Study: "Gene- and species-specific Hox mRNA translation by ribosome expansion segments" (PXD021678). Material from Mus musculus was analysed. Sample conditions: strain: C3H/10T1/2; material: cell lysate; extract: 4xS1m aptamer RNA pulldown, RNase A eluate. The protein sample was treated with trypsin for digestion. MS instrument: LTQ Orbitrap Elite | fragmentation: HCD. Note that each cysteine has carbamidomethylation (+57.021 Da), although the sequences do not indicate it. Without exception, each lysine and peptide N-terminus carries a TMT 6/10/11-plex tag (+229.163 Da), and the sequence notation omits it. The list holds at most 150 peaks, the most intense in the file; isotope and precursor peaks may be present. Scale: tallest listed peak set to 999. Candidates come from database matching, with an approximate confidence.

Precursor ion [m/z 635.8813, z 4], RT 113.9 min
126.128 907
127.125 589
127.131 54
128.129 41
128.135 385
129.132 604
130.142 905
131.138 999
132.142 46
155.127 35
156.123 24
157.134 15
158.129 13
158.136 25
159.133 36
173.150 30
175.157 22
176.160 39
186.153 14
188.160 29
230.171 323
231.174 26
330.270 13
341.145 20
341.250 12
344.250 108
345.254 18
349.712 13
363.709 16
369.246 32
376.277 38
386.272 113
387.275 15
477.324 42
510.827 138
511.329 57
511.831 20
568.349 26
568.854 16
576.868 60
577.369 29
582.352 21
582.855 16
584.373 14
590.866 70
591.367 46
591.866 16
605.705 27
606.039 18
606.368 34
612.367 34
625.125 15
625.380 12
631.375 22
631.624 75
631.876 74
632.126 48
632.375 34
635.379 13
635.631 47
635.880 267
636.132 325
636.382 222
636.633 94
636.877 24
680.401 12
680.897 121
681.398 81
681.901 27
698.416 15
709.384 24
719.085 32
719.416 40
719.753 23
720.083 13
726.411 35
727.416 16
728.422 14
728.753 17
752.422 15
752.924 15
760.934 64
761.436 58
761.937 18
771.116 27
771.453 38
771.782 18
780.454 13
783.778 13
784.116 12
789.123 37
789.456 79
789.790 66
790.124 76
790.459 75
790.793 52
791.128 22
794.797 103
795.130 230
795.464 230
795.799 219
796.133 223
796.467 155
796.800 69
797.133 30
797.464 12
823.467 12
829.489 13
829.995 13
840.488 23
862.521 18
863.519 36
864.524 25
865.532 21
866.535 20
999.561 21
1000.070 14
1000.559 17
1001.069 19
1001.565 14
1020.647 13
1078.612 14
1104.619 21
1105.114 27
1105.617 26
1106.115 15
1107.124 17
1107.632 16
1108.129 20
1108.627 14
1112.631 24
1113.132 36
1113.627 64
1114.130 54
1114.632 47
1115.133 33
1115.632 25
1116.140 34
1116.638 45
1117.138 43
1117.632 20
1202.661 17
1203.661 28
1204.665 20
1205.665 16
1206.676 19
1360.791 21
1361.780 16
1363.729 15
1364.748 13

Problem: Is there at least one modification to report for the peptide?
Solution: Nope.

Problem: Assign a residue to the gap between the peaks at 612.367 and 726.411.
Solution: Spacing 114.044 -> asparagine (N), residue mass 114.043.

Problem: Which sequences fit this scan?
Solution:
- RPENPKPQDGKETK, 0.99

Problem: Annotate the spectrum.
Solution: 376.277 [y1], 477.324 [y2], 606.368 [y3], 1020.647 [y5], 510.827 [y5^2+], 1360.791 [y8], 680.897 [y8^2+], 605.705 [y10^3+], 719.085 [y13^3+], 386.272 [b1], 612.367 [b3], 726.411 [b4], 363.709 [b4^2+], 823.467 [b5], 590.866 [b6^2+], 760.934 [b9^2+], 709.384 [b4-NH3], 582.352 [b6-NH3^2+], 752.422 [b9-NH3^2+], 584.373 [a3], 698.416 [a4], 795.464 [a5], 631.375 [p-H2O^4+], 631.624 [p-NH3^4+], 635.880 [p^4+], 341.145 [internal-PEN], 230.171 [tag ion], 126.128 [reporter], 127.125 [reporter], 127.131 [reporter], 128.129 [reporter], 128.135 [reporter], 129.132 [reporter], 130.142 [reporter], 131.138 [reporter], 132.142 [reporter isotope], 231.174 [tag ion isotope], 387.275 [b1 isotope], 511.329 [y5^2+ isotope], 511.831 [y5^2+ 2nd isotope], 582.855 [b6-NH3^2+ isotope], 591.367 [b6^2+ isotope], 591.866 [b6^2+ 2nd isotope], 606.039 [y10^3+ isotope], 631.876 [p-NH3^4+ isotope], 632.126 [p-NH3^4+ 2nd isotope], 632.375 [p-NH3^4+ 3rd isotope], 636.132 [p^4+ isotope], 636.382 [p^4+ 2nd isotope], 636.633 [p^4+ 3rd isotope], 681.398 [y8^2+ isotope], 681.901 [y8^2+ 2nd isotope], 719.416 [y13^3+ isotope], 719.753 [y13^3+ 2nd isotope], 720.083 [y13^3+ 3rd isotope], 727.416 [b4 isotope], 728.422 [b4 2nd isotope], 752.924 [b9-NH3^2+ isotope], 761.436 [b9^2+ isotope], 761.937 [b9^2+ 2nd isotope], 796.467 [a5 isotope], 797.464 [a5 2nd isotope]